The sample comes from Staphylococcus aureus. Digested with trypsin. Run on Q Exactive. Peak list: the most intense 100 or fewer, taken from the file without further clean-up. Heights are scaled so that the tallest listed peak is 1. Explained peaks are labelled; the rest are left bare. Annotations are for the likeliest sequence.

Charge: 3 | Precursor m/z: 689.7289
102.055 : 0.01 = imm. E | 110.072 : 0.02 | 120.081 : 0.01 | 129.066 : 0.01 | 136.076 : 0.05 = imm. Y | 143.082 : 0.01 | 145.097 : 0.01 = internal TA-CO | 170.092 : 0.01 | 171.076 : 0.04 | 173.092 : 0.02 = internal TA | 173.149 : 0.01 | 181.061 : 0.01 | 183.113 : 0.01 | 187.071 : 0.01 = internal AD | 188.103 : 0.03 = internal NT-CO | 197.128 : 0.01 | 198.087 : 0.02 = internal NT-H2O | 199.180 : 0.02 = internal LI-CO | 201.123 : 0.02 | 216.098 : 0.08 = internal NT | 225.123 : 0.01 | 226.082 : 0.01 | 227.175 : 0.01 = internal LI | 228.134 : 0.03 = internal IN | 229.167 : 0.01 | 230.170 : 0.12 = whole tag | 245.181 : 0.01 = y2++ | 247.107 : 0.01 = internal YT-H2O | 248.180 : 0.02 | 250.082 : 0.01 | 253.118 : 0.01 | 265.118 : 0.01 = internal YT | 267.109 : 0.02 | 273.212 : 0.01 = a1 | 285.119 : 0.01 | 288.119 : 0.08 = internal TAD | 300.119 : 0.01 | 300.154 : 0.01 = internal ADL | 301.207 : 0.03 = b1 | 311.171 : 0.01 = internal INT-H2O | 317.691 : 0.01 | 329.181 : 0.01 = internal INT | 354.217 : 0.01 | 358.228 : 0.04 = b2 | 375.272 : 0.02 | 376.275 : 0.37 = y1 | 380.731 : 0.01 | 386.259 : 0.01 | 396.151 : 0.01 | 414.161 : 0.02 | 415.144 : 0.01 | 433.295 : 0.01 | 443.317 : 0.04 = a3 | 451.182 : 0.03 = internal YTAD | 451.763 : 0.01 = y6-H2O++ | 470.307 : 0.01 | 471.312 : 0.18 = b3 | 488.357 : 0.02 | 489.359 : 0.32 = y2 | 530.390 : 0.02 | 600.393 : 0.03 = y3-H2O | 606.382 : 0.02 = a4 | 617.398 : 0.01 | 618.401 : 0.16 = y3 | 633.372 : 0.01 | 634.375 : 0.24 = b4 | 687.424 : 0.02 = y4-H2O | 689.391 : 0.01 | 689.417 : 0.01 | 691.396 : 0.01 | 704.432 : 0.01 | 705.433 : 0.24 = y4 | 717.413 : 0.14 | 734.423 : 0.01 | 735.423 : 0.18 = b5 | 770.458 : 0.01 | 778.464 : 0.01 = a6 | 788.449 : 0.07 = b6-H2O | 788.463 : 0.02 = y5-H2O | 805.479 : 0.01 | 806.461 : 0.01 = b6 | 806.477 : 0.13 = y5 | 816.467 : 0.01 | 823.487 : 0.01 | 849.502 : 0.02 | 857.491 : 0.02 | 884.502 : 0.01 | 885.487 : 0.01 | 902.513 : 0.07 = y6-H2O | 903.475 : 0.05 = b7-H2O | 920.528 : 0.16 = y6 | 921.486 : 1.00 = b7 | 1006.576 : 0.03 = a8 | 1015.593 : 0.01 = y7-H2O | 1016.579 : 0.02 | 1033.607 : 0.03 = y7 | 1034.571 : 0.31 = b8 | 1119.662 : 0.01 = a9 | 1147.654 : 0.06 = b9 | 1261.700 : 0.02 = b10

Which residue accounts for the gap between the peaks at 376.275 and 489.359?
The two peaks differ by 113.084; this matches leucine or isoleucine (L/I), residue mass 113.084.

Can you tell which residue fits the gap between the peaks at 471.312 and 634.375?
Peak-to-peak difference 163.063; matches tyrosine (Y), residue mass 163.063.

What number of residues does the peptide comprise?
15 amino acid residues.

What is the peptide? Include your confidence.
[TMT6plex]-AGIYTADLINTSEIK[TMT6plex] (prob. 0.99)

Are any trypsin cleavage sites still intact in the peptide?
Zero.